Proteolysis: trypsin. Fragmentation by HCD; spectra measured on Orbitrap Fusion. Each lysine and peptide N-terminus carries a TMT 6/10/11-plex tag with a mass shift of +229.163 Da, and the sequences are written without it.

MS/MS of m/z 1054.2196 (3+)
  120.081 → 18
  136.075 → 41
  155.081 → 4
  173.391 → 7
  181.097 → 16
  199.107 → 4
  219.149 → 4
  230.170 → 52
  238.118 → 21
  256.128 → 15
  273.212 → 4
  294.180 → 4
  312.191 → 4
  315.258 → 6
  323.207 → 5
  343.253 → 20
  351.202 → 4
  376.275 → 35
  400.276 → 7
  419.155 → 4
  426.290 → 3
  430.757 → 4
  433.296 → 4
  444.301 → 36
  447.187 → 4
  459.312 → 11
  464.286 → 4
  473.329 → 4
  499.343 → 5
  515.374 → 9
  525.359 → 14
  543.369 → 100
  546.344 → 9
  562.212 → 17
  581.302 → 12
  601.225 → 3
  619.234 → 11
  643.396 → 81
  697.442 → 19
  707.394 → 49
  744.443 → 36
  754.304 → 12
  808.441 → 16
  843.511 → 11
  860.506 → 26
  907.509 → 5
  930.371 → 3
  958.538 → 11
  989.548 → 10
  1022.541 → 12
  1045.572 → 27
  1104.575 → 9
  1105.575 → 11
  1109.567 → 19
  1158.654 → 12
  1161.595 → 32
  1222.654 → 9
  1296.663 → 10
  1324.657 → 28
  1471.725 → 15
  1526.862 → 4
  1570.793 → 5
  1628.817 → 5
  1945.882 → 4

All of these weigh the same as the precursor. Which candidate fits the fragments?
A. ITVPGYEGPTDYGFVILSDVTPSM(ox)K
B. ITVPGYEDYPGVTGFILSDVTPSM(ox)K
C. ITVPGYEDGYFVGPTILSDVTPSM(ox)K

C fits best. Matched b and y ion counts: 13 for A, 14 for B and 18 for C.

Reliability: 99%
Fragment matches: 376.28 [y1], 707.39 [y4], 808.44 [y5], 907.51 [y6], 1022.54 [y7], 1109.57 [y8], 1222.65 [y9], 343.25 [b1], 444.30 [b2], 543.37 [b3], 697.44 [b5], 860.51 [b6], 989.55 [b7], 1104.58 [b8], 1161.60 [b9], 1324.66 [b10], 1471.73 [b11], 1570.79 [b12], 459.31 [y2-CH4SO], 546.34 [y3-CH4SO], 643.40 [y4-CH4SO], 744.44 [y5-CH4SO], 843.51 [y6-CH4SO], 958.54 [y7-CH4SO], 1045.57 [y8-CH4SO], 1158.65 [y9-CH4SO], 1526.86 [y13-CH4SO], 426.29 [b2-H2O], 525.36 [b3-H2O], 315.26 [a1], 515.37 [a3], 1296.66 [a10], 155.08 [int(PG)], 181.10 [int(PT-H2O)], 199.11 [int(PT)], 238.12 [int(GPT-H2O)], 256.13 [int(GPT)], 294.18 [int(PTI-H2O)], 312.19 [int(PTI)], 447.19 [int(PGYE)], 562.21 [int(PGYED)], 619.23 [int(PGYEDG)], 120.08 [F immonium], 136.08 [Y immonium], 230.17 [whole tag], 1105.58 [b8 13C]